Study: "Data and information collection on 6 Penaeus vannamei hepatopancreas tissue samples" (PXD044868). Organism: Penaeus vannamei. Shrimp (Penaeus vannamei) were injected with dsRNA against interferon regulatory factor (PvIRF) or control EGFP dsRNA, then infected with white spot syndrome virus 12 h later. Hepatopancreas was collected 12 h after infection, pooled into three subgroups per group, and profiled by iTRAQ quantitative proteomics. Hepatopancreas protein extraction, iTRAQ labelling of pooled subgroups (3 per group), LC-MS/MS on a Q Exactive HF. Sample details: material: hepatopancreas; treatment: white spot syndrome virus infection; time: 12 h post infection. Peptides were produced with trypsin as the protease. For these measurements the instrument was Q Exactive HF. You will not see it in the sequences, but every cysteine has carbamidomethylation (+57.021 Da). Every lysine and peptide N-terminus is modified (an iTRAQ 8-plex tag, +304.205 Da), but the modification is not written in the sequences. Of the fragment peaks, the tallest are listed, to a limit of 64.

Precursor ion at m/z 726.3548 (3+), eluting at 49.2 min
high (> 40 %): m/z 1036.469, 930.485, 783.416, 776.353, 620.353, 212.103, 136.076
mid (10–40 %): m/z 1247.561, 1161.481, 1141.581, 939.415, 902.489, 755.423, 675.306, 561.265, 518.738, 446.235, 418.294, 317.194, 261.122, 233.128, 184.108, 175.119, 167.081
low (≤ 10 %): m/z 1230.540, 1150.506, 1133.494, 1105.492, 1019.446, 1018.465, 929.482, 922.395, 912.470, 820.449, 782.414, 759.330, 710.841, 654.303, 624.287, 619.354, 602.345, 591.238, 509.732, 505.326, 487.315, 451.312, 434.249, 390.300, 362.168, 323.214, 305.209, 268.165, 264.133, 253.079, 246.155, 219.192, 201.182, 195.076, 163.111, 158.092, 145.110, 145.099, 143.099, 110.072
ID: LSDYFPNPYTNDEAAR (0.99)
Modified residues: only the fixed ones | Intensity explained: 86% | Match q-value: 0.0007 | Protein match: Cytochrome c1, heme protein, mitochondrial (C7M84_004636, A0A3R7QSN8) | Protein positions: 153-168 | Measured neutral mass: 2176.043 Da
Ion assignments: 136.076: Y immonium; 158.092: y1-NH3; 175.119: y1; 184.108: internal-PN-CO; 212.103: internal-PN; 233.128: internal-PY-CO; 246.155: y2; 261.122: internal-PY; 317.194: y3; 362.168: internal-PYT; 390.300: a1; 418.294: b1; 446.235: y4; 487.315: b2-H2O; 505.326: b2; 509.732: y9-H2O^2+; 518.738: y9^2+; 561.265: y5; 591.238: internal-PYTND; 602.345: b3-H2O; 620.353: b3; 624.287: y11^2+; 675.306: y6; 755.423: a4; 759.330: y7-NH3; 776.353: y7; 783.416: b4; 902.489: a5; 912.470: b5-H2O; 922.395: y8-NH3; 930.485: b5; 939.415: y8; 1018.465: y9-H2O; 1019.446: y9-NH3; 1036.469: y9; 1133.494: y10-NH3; 1141.581: b7; 1150.506: y10; 1230.540: y11-NH3; 1247.561: y11